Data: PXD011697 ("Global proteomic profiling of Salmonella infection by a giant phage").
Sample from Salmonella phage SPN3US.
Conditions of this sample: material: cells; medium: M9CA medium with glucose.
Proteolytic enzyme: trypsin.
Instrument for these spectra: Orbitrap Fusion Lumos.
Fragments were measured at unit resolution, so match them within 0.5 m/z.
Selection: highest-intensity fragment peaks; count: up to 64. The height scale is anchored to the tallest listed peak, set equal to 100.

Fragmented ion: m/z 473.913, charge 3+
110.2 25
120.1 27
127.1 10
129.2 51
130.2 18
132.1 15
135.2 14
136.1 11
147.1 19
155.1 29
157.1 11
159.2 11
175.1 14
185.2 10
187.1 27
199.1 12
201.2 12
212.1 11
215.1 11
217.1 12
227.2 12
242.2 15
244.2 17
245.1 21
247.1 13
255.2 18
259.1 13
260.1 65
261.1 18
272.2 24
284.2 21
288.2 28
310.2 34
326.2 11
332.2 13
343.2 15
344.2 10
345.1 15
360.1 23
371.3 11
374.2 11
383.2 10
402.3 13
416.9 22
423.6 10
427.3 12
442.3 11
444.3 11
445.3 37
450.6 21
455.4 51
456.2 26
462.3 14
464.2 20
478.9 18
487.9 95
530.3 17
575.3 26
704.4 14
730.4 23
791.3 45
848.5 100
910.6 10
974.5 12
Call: QQSLDQQFANLK (confidence 0.99)
Chemical formula: C61H98N18O21; Theoretical neutral mass: 1418.7154 Da; Backbone bonds with an ion: 5 of 11; Precursor neutral mass: 1418.717 Da; Residues whose order the peaks leave open: Q1-D5, Q6-F8
Fragment assignments: y(7) 848.5, y(2) 260.1, y(1)-H2O or b(2) 2+ 129.2, y(4) 445.3, imm. F 120.1, y(5)-NH3 575.3, y(1) 147.1, y(2)-H2O 242.2, y(4)-H2O 427.3, b(3)-H2O 326.2, y(3) 374.2